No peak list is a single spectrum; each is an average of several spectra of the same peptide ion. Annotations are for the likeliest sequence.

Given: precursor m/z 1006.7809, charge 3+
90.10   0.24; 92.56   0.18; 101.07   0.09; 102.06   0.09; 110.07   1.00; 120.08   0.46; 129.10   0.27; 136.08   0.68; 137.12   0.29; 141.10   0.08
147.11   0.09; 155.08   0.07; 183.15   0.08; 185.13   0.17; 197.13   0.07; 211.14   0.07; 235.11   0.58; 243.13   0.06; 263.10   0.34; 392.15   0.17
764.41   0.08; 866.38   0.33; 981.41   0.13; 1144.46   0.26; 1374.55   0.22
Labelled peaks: [(866.38, "y10"), (981.41, "y11"), (1144.46, "y12"), (1374.55, "y14"), (263.10, "b2"), (392.15, "b3"), (235.11, "a2"), (243.13, "internal EL"), (102.06, "imm. E"), (110.07, "imm. H"), (120.08, "imm. F"), (136.08, "imm. Y")]
Proposed peptide: DFELNGGIRLDNYHTEYDSATACGGSGR - tentative

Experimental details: This one is from Escherichia coli. The method of fragmentation was HCD.